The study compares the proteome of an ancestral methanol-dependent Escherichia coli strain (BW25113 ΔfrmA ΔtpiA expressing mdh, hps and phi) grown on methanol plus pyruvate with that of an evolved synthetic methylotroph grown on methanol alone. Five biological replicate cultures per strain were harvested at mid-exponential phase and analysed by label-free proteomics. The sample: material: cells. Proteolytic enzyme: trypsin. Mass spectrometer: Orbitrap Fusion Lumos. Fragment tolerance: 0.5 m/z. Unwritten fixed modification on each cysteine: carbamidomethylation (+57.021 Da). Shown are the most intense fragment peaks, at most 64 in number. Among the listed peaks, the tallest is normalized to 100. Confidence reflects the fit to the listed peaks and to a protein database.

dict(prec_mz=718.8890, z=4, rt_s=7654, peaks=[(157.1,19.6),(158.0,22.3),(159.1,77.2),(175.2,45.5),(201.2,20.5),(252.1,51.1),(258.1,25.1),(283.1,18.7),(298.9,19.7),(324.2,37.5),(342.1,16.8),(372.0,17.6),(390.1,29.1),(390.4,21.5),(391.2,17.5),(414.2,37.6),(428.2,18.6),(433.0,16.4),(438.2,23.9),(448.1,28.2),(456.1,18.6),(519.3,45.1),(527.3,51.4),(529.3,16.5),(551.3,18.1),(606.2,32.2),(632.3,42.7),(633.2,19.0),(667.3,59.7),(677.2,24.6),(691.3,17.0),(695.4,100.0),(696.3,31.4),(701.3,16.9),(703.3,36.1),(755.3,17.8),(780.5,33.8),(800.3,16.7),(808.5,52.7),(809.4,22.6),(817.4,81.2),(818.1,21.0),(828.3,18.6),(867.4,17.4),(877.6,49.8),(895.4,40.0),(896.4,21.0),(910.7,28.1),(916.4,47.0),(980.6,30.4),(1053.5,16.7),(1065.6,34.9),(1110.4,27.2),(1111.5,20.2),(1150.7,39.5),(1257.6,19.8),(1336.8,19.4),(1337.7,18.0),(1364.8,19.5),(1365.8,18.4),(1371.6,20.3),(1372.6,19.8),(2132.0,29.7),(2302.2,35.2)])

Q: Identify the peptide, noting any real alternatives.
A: SGLRLPALSLGLWHNFGHVNALESQR, 0.99

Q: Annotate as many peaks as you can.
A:
m/z 695.4: b7
m/z 817.4: y7
m/z 159.1: immonium W
m/z 808.5: b8 or b15++
m/z 527.3: b5
m/z 877.6: b9-H2O
m/z 916.4: y8
m/z 175.2: y1
m/z 519.3: y4
m/z 632.3: y5
m/z 895.4: b9
m/z 1150.7: a12
m/z 414.2: b4
m/z 703.3: y6
m/z 1065.6: b11
m/z 780.5: a8
m/z 606.2: b6-H2O
m/z 696.3: b7 M+1
m/z 980.6: a10 or y17-H2O++
m/z 390.1: y3
m/z 448.1: b9++
m/z 910.7: b17++
m/z 1110.4: y10
m/z 258.1: b3
m/z 158.0: y1-NH3
m/z 896.4: b9 M+1
m/z 1371.6: y12
m/z 1111.5: y10 M+1
m/z 1257.6: y11
m/z 1372.6: y12 M+1
m/z 157.1: y1-H2O
m/z 1364.8: b13 or y24++
m/z 1336.8: a13
m/z 633.2: y5 M+1
m/z 755.3: y13++
m/z 1053.5: y9

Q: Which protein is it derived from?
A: L-glyceraldehyde 3-phosphate reductase (gpr, Q8X529), residues 21 to 46.

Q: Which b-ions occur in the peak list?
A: b3, b4, b5, b7, b9, b11 and b17.

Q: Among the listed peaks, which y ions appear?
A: y1, y3, y4, y5, y6, y7, y8, y9, y10, y11, y12 and y13.

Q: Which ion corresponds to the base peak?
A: m/z 695.4 = b7; the first 7 residues (SGLRLPA), charge 1+.